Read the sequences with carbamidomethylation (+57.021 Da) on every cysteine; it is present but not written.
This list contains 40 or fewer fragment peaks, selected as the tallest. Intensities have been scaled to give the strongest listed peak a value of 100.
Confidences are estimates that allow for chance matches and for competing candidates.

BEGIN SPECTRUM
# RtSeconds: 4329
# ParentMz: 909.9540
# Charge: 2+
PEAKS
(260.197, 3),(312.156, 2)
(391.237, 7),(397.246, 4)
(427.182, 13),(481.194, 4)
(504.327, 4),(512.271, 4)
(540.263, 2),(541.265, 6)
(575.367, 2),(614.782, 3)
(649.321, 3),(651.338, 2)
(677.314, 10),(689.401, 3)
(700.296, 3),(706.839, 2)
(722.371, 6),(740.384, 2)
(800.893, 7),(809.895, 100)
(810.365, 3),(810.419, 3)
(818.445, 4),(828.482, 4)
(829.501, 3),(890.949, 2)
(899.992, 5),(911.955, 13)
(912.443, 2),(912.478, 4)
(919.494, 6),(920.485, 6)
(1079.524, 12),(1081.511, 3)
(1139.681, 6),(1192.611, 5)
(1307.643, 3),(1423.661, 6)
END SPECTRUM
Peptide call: SLPVDDLCTENAIMLK (0.99)
Mods: only the fixed ones; Molecular formula: C77H131N19O27S2; Monoisotopic mass: 1817.8903 Da; Cleavages seen: 11 of 15; Measured neutral mass: 1817.893 Da
What each peak is: [(260.197, "y2"), (391.237, "y3"), (504.327, "y4"), (689.401, "y6"), (818.445, "y7"), (919.494, "y8"), (1079.524, "y9"), (540.263, "y9(2+)"), (1192.611, "y10"), (1307.643, "y11"), (809.895, "y14(2+)"), (397.246, "b4"), (512.271, "b5"), (740.384, "b7"), (800.893, "y14-H2O(2+)"), (722.371, "b7-H2O"), (312.156, "internal PVD"), (427.182, "internal PVDD"), (700.296, "internal PVDDLC")]

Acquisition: The sample is from Adineta vaga. Conditions of this sample: material: whole animal soluble protein extract. Peptides were produced with trypsin as the protease. The instrument was timsTOF Pro.